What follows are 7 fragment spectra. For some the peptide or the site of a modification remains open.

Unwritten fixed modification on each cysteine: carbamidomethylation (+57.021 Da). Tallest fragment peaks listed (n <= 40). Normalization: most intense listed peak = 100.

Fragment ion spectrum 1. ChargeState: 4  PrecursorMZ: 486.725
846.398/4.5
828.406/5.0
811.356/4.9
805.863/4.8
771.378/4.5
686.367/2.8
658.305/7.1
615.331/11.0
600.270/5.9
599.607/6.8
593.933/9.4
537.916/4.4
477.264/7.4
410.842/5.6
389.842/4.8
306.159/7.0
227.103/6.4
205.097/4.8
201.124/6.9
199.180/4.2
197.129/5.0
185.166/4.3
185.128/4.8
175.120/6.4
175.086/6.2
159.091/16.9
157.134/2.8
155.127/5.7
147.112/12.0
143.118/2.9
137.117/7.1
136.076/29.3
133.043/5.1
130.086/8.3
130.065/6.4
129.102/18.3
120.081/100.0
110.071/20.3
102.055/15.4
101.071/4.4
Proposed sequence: FWN(+0.98)HEFVHCAPEIEK (confidence 90%)
Formula: C90H122N22O25S
Monoisotopic mass: 1942.8672 Da
Cleavages seen: 6 of 14
Taxon: Homo sapiens
What each peak is:
immonium E: 102.06
immonium H: 110.07
immonium F: 120.08
y1-H2O: 129.10
y2-NH3 2+: 130.07
y1-NH3: 130.09
immonium C(cam): 133.04
y1: 147.11
immonium W: 159.09
internal PE: 227.10
a2: 306.16
y14 3+: 599.61
y5: 615.33
y6: 686.37
y13 2+: 805.86
y7: 846.40

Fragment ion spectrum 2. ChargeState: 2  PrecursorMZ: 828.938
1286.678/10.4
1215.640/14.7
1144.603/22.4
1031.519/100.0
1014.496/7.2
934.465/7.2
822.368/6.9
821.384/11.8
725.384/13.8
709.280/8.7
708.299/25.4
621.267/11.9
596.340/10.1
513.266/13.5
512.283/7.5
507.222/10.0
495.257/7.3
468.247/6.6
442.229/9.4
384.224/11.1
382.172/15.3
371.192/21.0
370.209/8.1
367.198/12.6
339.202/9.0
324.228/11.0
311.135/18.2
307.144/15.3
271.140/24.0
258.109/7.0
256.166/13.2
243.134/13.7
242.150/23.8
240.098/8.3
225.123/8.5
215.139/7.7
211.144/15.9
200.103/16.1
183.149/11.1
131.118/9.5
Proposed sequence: LQQ(+0.98)AALPLLSNAECK (confidence 75%); alternatively LQ(+0.98)QAALPLLSNAECK (confidence 25%)
What each peak is, assuming the first:
internal LP-CO: 183.15
internal LP: 211.14
b2-NH3: 225.12
b2: 242.15
internal AAL: 256.17
internal QQ(+0.98): 258.11
y2: 307.14
internal LPL: 324.23
b3: 371.19
b4: 442.23
b5-H2O: 495.26
y4: 507.22
b5: 513.27
internal PLLSNA: 596.34
y5: 621.27
y6: 708.30
y7: 821.38
y8: 934.47
y9-NH3: 1014.50
y9: 1031.52
y10: 1144.60
y11: 1215.64
y12: 1286.68

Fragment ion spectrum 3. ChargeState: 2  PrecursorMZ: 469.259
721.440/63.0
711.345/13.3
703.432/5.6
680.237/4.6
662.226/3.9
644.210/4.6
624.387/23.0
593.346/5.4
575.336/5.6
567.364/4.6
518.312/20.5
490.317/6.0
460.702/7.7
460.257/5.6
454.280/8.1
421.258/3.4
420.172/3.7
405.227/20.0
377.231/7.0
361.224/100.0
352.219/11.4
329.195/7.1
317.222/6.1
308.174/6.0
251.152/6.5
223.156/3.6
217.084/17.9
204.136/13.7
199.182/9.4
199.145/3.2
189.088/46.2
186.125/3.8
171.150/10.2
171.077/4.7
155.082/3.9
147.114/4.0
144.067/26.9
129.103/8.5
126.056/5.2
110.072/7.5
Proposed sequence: DTPGLHIGK (confidence 99%)
Formula: C41H68N12O13
Monoisotopic mass: 936.5029 Da
Cleavages seen: 7 of 8
Taxon: Homo sapiens
What each peak is:
immonium H: 110.07
y1-H2O: 129.10
y1: 147.11
internal PG: 155.08
y2-H2O: 186.13
a2: 189.09
y2: 204.14
b2: 217.08
internal LH-CO: 223.16
internal LH: 251.15
internal GLH: 308.17
y3: 317.22
y7 2+: 361.22
internal PGLH: 405.23
internal GLHI: 421.26
y4: 454.28
parent-H2O 2+: 460.26
internal PGLHI: 518.31
y5: 567.36
internal PGLHIG: 575.34
y6: 624.39
y7: 721.44

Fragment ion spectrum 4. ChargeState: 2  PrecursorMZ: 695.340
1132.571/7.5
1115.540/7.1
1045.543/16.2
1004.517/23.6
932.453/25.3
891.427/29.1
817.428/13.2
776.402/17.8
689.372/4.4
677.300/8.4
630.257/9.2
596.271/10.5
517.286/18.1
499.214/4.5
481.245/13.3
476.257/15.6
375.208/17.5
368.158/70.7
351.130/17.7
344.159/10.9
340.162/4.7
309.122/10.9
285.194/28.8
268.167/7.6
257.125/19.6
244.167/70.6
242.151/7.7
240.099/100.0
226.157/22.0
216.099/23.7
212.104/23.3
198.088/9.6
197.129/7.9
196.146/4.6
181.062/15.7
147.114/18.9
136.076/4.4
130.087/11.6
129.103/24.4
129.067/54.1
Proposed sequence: (+42.01)-SQQLDSNVTMPK (confidence 99%)
Formula: C57H96N16O22S
Monoisotopic mass: 1388.6606 Da
Cleavages seen: 9 of 11
Taxon: Homo sapiens
What each peak is:
y1-H2O: 129.10
y1-NH3: 130.09
y1: 147.11
y2-H2O: 226.16
b2-H2O: 240.10
internal QL: 242.15
y2: 244.17
internal QQ: 257.13
b3-H2O: 368.16
y3: 375.21
y4: 476.26
b4-H2O: 481.25
b5-H2O: 596.27
y6: 689.37
y7: 776.40
y8: 891.43
y9: 1004.52
y10-NH3: 1115.54
y10: 1132.57

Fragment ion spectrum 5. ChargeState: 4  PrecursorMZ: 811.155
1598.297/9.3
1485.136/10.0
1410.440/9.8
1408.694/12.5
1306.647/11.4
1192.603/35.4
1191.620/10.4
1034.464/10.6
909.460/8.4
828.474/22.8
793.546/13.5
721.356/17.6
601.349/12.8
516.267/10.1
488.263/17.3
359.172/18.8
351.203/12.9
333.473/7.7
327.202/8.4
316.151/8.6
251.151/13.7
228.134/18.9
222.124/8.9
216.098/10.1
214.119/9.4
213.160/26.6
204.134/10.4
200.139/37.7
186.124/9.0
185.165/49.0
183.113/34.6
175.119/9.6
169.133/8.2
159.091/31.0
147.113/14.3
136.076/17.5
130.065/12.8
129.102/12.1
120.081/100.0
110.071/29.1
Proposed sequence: QVFGQTTIHQHIPFNWDSEFVQLHFGK at M+1 (confidence 85%)
Formula: C152H214N40O40
Monoisotopic mass: 3239.5941 Da
Cleavages seen: 9 of 26
Taxon: Homo sapiens
What each peak is:
immonium H: 110.07
immonium F: 120.08
y1-H2O: 129.10
y1: 147.11
immonium W: 159.09
y2-H2O: 186.12
a2: 200.14
y2: 204.13
b2: 228.13
internal IH: 251.15
y3: 351.20
internal PFN: 359.17
y4: 488.26
internal IHQH: 516.27
y5: 601.35
y7: 828.47
y10: 1191.62
y11: 1306.65

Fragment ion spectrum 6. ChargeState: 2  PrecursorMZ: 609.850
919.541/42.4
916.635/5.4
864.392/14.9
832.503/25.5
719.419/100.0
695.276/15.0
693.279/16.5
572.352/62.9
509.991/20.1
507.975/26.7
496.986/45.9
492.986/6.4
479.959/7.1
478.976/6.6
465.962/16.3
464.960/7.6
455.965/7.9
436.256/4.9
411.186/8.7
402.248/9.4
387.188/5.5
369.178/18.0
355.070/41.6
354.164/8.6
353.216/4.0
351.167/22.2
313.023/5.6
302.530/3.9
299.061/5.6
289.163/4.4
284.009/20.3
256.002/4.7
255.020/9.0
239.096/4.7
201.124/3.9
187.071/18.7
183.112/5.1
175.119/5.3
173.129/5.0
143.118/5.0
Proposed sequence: EGLSLFGILNR (confidence 90%)
Formula: C55H91N15O16
Monoisotopic mass: 1217.6768 Da
Cleavages seen: 8 of 10
Taxon: Homo sapiens
What each peak is:
internal LS-CO: 173.13
y1: 175.12
internal LS-H2O: 183.11
b2: 187.07
internal LS: 201.12
y2: 289.16
b4-H2O: 369.18
b4: 387.19
y3: 402.25
y5: 572.35
y6: 719.42
y7: 832.50
y8: 919.54

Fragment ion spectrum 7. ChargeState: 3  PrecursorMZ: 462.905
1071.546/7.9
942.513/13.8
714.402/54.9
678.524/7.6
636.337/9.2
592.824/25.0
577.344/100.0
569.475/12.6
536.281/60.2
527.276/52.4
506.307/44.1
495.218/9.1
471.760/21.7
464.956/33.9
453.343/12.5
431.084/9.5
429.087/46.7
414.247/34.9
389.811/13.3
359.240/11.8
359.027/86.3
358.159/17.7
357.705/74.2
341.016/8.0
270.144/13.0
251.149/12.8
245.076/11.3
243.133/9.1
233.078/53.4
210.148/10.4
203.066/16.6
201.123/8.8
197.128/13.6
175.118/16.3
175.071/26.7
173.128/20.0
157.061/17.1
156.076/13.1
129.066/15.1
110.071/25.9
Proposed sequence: N(+0.98)SIEDIHAFAIR (confidence 99%)
Formula: C61H95N17O20
Monoisotopic mass: 1385.6939 Da
Cleavages seen: 10 of 11
Taxon: Homo sapiens
What each peak is:
immonium H: 110.07
internal SI-CO: 173.13
a2: 175.07
y1: 175.12
internal SI: 201.12
b2: 203.07
internal IE: 243.13
internal ED: 245.08
internal IH: 251.15
y6 2+: 357.71
internal IED: 358.16
y3: 359.24
y7 2+: 414.25
y8 2+: 471.76
internal EDIH: 495.22
y4: 506.31
y9-H2O 2+: 527.28
y9 2+: 536.28
y5: 577.34
y10 2+: 592.82
y11 2+: 636.34
y6: 714.40
y8: 942.51
y9: 1071.55

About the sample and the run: The sample originates from Homo sapiens. The enzyme used for digestion was trypsin. Ions fragmented via HCD.